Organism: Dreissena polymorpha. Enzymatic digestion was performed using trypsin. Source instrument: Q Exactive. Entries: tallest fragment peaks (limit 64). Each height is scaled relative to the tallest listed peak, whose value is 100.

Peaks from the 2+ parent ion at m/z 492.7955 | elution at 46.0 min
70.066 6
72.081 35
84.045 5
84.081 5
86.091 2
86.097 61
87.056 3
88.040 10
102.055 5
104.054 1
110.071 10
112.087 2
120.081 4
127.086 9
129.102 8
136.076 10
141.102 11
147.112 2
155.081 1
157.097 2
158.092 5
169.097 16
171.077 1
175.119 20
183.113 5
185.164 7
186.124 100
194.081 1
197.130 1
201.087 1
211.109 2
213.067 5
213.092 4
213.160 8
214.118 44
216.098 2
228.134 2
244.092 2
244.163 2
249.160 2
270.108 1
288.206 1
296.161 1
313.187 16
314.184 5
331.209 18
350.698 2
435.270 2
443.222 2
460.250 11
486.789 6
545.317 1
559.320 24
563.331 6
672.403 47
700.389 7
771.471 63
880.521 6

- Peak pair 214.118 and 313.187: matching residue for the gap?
  Observed 99.069, residue mass 99.068, matched to valine (V).

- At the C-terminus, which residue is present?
  Arginine, written R.

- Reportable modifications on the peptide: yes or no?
  Nope.

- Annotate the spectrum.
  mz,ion
175.119,y1
331.209,y3
460.250,y4
559.320,y5
672.403,y6
771.471,y7
214.118,b2
313.187,b3
158.092,y1-NH3
314.184,y3-NH3
443.222,y4-NH3
296.161,b3-NH3
87.056,a1
186.124,a2
129.102,int GV-CO
157.097,int GV
185.164,int VL-CO
213.160,int VL
72.081,imm. V
84.045,imm. E-H2O
86.097,imm. L/I
102.055,imm. E
112.087,imm. R-NH3

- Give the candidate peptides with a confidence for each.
  NVVLVEGVR (prob. 0.99)